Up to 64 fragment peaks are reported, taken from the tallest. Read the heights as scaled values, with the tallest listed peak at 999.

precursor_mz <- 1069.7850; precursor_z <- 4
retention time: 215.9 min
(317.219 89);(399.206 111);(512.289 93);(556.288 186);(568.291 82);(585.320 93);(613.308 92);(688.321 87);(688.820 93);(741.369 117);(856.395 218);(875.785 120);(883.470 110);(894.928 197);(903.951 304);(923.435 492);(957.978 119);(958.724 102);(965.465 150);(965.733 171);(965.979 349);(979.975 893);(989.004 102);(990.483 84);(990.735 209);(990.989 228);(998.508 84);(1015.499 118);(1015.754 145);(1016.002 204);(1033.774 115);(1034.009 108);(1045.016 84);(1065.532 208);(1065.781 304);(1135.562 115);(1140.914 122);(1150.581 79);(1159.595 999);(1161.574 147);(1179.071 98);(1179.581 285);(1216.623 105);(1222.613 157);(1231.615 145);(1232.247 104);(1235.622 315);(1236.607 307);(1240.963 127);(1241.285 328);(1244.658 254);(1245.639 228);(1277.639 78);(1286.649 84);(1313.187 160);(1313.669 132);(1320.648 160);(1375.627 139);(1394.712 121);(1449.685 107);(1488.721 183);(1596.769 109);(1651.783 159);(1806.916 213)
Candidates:
1) AFVTHGGAN(+0.98)GVYEAIYHGIPMIGIPLFGEQHDNIAHMVAK (confident)
Molecular formula: C195H291N51O54S2 | Theoretical neutral mass: 4275.1034 Da | Precursor error: +1.8 ppm | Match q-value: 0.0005 | Observed mass: 4275.111 Da | Stretches of unproven order: A1-T4, G7-A8, G10-A14, P20-I22, P25-L26, G28-Q30, N33-A35, H36-M37, V38-K40
Identified fragments:
  317.219 y3
  399.206 internal GIPM
  512.289 internal PMIGI
  556.288 b5
  568.291 y10^2
  585.320 y5
  613.308 b6
  688.321 b14^2
  688.820 b14^2 13C
  741.369 b8
  856.395 b9
  875.785 y24^3
  883.470 y8
  894.928 b17^2
  903.951 y16^2
  923.435 b18^2
  979.975 b19^2
  989.004 y18^2
  998.508 y9
  1065.532 parent-17^4
  1065.781 parent-17^4 13C
  1135.562 y10
  1140.914 y31^3
  1150.581 b22^2
  1159.595 y21^2
  1179.071 b23^2
  1235.622 b24^2
  1240.963 y35^3
  1244.658 y23^2
  1245.639 y11-18
  1286.649 y36^3
  1313.187 y24^2
  1320.648 b37^3
  1375.627 b14
  1394.712 y25^2
  1449.685 y13
  1488.721 b15
  1596.769 y14
  1651.783 b16
  1806.916 y16

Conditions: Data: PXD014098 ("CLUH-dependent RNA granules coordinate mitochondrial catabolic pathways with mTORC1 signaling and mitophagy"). Sample organism: Mus musculus. The sample: material: primary hepatocytes; genotype: liver-specific Cluh knockout. The protease used was trypsin. MS2 spectra: HCD, acquired on Q Exactive.